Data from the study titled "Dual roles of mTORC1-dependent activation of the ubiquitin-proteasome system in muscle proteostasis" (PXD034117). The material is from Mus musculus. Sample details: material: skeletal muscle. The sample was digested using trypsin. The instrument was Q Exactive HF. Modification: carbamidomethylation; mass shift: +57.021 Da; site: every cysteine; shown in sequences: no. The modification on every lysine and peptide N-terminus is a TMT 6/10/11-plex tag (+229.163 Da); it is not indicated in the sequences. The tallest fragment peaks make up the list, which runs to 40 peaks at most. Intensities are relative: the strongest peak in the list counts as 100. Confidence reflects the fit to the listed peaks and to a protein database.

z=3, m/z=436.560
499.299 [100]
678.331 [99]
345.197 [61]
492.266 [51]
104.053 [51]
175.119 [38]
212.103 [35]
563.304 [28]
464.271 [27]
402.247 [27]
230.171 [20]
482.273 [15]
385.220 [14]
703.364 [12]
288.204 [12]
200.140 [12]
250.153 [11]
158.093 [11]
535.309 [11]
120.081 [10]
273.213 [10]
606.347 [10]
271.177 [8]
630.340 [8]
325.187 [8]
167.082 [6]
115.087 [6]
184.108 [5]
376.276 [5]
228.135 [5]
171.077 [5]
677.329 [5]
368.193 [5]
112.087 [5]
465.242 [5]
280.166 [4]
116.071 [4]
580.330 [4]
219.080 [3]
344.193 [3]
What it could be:
1. DFADMPNLR (0.99)
Modified residues: only the fixed ones; Chemical formula: C54[13C]4H91N14[15N]O17S; Calculated mass: 1306.6543 Da; Cleavages seen: 8 of 8; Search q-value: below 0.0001; Protein: Mimecan (Ogn, Q62000); Protein positions: 138-146; Neutral mass: 1306.658 Da
Annotation:
104.053	imm. M
112.087	imm. R-NH3
120.081	imm. F
158.093	y1-NH3
175.119	y1
184.108	internal-PN-CO
200.140	internal-NL-CO
212.103	internal-PN
228.135	internal-NL
230.171	intact tag
250.153	y4++
271.177	y2-NH3
288.204	y2
325.187	internal-PNL
345.197	b1
385.220	y3-NH3
402.247	y3
464.271	a2
482.273	y4-NH3
492.266	b2
499.299	y4
535.309	a3
563.304	b3
630.340	y5
678.331	b4